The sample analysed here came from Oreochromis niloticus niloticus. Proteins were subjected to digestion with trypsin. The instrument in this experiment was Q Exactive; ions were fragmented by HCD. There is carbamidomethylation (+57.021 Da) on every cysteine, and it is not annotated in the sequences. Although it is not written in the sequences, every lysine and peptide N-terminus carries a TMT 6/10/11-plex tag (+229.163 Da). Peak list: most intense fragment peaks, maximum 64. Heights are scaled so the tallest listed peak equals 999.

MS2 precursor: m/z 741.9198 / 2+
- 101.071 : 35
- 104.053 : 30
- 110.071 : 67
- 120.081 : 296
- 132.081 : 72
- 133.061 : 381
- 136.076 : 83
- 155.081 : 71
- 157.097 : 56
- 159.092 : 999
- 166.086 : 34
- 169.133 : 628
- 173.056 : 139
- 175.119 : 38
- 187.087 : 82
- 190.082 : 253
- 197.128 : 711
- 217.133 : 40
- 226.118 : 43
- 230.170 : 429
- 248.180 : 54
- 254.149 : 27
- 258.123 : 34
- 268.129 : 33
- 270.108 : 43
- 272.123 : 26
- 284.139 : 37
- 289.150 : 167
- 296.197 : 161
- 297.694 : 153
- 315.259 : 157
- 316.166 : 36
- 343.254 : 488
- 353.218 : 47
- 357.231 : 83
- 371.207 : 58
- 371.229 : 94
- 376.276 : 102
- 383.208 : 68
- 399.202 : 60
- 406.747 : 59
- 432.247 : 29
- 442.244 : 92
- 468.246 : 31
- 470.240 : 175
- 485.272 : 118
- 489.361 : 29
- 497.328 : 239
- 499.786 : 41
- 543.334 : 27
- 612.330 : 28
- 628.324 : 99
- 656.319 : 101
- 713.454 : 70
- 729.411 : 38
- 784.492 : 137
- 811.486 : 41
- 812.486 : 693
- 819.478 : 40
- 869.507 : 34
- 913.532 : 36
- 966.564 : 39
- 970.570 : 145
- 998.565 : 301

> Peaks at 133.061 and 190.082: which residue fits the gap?
The peaks are 57.021 apart, matching glycine (G) with residue mass 57.021.

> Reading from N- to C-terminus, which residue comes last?
Asparagine, i.e. N.

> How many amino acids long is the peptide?
Its length is 12 residues.

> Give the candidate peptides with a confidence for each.
LPGPFAWPVVGN (secure)

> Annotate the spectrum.
159.09 [immonium W]; 197.13 [PV internal]; 812.49 [b6]; 169.13 [PV-CO internal]; 343.25 [b1]; 230.17 [tag ion]; 133.06 [y1]; 998.57 [b7]; 120.08 [immonium F]; 190.08 [y2]; 497.33 [b3]; 470.24 [PGPFA internal]; 289.15 [y3]; 296.20 [PVV internal]; 315.26 [a1]; 970.57 [a7]; 173.06 [y2-NH3]; 784.49 [a6]; 485.27 [y5]; 656.32 [PGPFAW internal]; 155.08 [PG internal]; 383.21 [WPV internal]; 399.20 [PGPF internal]; 157.10 [VG internal]; 353.22 [PVVG internal]; 284.14 [WP internal]; 316.17 [PFA internal]; 258.12 [AW internal]; 468.25 [y5-NH3]; 272.12 [y3-NH3]

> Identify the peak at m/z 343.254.
The m/z 343.254 peak is b1, meaning the first residue (L), charge 1+.

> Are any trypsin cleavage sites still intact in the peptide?
Zero.

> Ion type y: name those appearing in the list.
y1, y2, y3 and y5.

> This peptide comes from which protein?
Cytochrome P450, family 1, subfamily C, polypeptide 1 (I3KYY7), residues 52 to 63 (shared; other genes: 2).